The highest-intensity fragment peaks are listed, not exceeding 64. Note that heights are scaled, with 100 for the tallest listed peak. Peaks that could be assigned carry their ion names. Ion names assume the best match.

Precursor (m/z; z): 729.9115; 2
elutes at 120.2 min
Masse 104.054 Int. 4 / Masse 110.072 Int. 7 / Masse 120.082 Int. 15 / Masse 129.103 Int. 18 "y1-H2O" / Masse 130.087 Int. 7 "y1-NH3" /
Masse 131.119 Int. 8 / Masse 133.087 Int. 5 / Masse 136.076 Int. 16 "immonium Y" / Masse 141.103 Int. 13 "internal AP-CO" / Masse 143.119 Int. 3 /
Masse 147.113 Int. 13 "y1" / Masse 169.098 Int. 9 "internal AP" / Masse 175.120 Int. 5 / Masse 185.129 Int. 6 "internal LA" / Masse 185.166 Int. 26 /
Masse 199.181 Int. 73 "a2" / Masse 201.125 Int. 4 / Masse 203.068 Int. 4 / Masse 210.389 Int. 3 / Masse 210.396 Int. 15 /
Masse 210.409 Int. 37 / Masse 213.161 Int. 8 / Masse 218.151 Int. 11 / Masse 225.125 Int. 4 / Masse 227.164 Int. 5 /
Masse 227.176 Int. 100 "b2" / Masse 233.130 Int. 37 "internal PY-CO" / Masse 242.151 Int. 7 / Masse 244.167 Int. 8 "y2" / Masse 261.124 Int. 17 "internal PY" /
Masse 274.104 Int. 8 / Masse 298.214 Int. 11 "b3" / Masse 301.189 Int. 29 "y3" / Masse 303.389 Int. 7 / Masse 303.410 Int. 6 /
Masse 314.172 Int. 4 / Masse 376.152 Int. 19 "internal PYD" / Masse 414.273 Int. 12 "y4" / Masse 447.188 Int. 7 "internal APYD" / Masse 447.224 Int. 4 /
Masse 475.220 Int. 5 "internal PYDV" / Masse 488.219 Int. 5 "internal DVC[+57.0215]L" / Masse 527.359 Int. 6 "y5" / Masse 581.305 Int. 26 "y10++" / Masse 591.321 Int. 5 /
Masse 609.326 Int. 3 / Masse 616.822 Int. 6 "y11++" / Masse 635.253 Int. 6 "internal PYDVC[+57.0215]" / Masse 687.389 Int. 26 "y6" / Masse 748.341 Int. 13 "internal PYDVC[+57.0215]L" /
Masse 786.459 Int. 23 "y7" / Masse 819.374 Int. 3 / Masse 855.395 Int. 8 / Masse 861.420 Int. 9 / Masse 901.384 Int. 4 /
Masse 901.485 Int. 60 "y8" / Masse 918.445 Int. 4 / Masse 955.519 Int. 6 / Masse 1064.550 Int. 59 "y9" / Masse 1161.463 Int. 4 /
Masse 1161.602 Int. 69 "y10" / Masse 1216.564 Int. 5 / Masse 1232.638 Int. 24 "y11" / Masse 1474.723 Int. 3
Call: LLAPYDVC[+57.0215]LIGPK [99%]
Calculated monoisotopic mass: 1457.7952 Da | Precursor error: +9.1 ppm | Cleavages seen: 11 of 12 | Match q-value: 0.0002 | Source protein: Probable proline--tRNA ligase, mitochondrial (ProRS-m, Q86P96) | Position in protein: 325-337 | Taxon: Drosophila melanogaster | Precursor neutral mass: 1457.808 Da | Residues whose order the peaks leave open: none

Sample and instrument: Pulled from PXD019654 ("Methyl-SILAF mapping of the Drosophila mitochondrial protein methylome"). Species sampled: Drosophila melanogaster. Peptides were produced with trypsin as the protease. Peptide fragmentation: HCD.